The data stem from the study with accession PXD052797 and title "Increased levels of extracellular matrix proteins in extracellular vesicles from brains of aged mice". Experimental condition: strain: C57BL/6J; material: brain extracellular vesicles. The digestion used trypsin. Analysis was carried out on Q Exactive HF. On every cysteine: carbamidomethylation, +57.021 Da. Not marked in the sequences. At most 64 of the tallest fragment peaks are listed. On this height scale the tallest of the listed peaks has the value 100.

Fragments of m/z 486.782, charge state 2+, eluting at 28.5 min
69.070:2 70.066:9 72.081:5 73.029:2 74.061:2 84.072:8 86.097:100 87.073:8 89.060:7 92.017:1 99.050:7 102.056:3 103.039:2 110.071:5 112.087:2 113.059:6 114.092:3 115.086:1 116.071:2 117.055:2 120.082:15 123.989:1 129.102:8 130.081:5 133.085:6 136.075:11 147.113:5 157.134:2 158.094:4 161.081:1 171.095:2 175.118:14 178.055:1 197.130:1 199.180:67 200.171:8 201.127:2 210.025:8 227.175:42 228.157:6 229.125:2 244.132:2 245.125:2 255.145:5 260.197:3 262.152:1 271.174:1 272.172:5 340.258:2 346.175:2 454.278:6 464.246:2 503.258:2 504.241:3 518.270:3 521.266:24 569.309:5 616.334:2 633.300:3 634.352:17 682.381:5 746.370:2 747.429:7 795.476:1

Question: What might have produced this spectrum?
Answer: LLIDM[+15.9949]VPR (99%)

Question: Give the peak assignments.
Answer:
70.066	Imm-P
72.081	Imm-V
86.097	Imm-L/I
112.087	Imm-R-NH3
158.094	y1-NH3
175.118	y1
199.180	a2
227.175	b2
255.145	y2-NH3
272.172	y2
340.258	b3
454.278	y4-CH4SO
518.270	y4
633.300	y5
682.381	y6-CH4SO
Likely interfering peptide: LLIIGTTSR (2+, m/z 487.31): y2 262.152, y4 464.246, y5 521.266, y6 634.352, y7 747.429